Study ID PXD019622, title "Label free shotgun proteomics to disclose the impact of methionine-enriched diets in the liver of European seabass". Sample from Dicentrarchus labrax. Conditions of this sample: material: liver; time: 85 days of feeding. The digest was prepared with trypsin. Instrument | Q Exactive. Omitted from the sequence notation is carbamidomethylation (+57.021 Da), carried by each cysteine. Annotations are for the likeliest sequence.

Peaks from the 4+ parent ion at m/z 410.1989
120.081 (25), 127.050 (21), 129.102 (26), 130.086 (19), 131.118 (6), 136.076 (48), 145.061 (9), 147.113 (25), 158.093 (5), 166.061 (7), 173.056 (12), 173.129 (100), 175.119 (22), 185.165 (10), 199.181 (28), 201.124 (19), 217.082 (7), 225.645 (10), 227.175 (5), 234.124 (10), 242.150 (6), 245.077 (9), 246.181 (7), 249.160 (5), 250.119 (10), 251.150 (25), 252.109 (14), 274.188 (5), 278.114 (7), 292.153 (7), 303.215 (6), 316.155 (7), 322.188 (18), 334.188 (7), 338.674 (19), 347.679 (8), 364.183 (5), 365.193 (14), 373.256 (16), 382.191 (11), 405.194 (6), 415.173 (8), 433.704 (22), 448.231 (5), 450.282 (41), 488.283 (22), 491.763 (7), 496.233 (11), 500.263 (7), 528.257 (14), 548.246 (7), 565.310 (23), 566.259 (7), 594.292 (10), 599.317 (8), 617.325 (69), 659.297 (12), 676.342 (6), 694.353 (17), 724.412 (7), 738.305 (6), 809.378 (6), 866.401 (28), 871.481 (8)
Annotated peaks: immonium Y at 136.076; y3 at 450.282; y7 at 866.401; y1-H2O at 129.102; y1 at 147.113; immonium F at 120.081; y4 at 565.310; y7++ at 433.704; y1-NH3 at 130.086; y5-H2O++ at 338.674; y5 at 694.353; internal LHN at 365.193; internal LHNY at 528.257; b5 at 659.297; b4 at 496.233; b3 at 382.191; y3++ at 225.645; internal HNY at 415.173; y5++ at 347.679; internal EDFR at 548.246; y6 at 809.378; y2 at 303.215; y5-H2O at 676.342; y6++ at 405.194; b3-H2O at 364.183
Peptide call: MLHNYIGDEDFRK (0.99)
Calculated monoisotopic mass: 1636.7668 Da; Backbone bonds with an ion: 10 of 12; Protein match: Aminopeptidase (npepps, A0A8C4HM82); Protein positions: 454-466; Organism: Dicentrarchus labrax; Neutral mass: 1636.766 Da